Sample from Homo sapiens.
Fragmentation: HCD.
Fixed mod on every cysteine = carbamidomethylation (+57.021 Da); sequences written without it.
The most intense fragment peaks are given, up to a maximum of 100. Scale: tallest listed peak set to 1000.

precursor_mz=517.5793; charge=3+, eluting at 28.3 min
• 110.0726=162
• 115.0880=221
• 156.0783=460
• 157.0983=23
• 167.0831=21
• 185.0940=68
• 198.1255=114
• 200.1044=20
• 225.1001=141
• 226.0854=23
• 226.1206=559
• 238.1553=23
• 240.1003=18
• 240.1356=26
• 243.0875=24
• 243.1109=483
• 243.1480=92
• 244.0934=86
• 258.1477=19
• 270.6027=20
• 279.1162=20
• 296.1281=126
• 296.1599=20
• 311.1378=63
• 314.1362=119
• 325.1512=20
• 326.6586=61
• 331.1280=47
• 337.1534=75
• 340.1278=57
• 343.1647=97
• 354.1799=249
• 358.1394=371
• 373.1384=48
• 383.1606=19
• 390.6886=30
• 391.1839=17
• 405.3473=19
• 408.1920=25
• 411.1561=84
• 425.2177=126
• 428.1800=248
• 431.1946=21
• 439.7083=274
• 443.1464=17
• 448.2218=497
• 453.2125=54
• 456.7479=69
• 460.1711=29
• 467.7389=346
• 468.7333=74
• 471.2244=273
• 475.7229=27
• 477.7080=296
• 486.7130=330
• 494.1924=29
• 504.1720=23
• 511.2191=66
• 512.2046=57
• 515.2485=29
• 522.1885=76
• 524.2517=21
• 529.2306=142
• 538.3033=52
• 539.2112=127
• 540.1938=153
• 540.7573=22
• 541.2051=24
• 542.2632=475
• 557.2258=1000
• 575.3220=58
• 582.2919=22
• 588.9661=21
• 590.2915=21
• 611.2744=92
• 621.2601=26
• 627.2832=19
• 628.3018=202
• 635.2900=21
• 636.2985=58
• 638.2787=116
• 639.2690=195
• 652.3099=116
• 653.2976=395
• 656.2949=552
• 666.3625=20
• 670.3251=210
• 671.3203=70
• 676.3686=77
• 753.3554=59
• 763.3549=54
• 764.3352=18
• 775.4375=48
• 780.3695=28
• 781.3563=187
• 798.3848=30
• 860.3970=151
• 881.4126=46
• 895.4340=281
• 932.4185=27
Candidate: PSENEVPQQAIDSH (confidence 99%)
Precursor error: +9.8 ppm | Taxon: Homo sapiens
Peak identities: immonium H (110.0726), y1 (156.0783), a2 (157.0983), b2-H2O (167.0831), b2 (185.0940), internal PQ-CO (198.1255), internal QA (200.1044), y2-H2O (225.1001), internal EN-H2O (226.0854), internal PQ (226.1206), y2 (243.1109), internal EN (244.0934), b3-H2O (296.1281), b3 (314.1362), internal NEV-H2O (325.1512), y6-H2O++ (326.6586), internal SEN (331.1280), y3-H2O (340.1278), internal NEV (343.1647), internal PQQ (354.1799), y3 (358.1394), internal ENE (373.1384), y7-H2O++ (390.6886), y7-NH3++ (391.1839), b4-NH3 (411.1561), internal PQQA (425.2177), b4 (428.1800), y8-NH3++ (439.7083), y8++ (448.2218), y4-H2O (453.2125), internal SENE (460.1711), y4 (471.2244), y5-H2O (524.2517), a5 (529.2306), internal PQQAI (538.3033), b5-H2O (539.2112), b5-NH3 (540.1938), y5 (542.2632), b5 (557.2258), a6 (628.3018), b6-H2O (638.2787), b6-NH3 (639.2690), y6-H2O (652.3099), y6-NH3 (653.2976), b6 (656.2949), y6 (670.3251), b7 (753.3554), y7-H2O (780.3695), y7-NH3 (781.3563), y7 (798.3848), b8 (881.4126), y8 (895.4340)